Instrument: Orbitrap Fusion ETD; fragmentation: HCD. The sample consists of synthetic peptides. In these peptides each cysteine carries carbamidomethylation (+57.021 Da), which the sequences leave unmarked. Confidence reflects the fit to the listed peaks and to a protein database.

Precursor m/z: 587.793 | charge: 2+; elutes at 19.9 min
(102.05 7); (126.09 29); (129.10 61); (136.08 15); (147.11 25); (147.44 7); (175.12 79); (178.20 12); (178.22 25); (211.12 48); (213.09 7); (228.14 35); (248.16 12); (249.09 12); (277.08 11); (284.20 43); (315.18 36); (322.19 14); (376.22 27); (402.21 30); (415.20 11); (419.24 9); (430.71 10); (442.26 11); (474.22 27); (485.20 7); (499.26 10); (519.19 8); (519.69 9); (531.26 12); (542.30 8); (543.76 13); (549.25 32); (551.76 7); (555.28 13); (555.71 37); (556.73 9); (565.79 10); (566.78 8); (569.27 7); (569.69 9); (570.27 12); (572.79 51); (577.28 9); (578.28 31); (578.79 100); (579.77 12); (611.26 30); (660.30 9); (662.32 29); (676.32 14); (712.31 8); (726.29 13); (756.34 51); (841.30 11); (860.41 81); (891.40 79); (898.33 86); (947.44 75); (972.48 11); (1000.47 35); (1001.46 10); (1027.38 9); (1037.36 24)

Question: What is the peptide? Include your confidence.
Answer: ARSPSPCPFR, almost certain, 99%

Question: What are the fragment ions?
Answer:
175.12 y1+
211.12 b2-NH3+
228.14 b2+
315.18 b3+
322.19 y2+
402.21 y3-NH3+
419.24 y3+
430.71 y7++
474.22 y8++
499.26 b5+
543.76 y9-NH3++
578.79 precursor-H2O++
676.32 y5+
756.34 b7+
860.41 y7+
947.44 y8+
972.48 a9+
1000.47 b9+
1001.46 b9+ M+1

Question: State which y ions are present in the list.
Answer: y1, y2, y3, y5, y7 and y8.

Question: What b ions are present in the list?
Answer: b2, b3, b5, b7 and b9.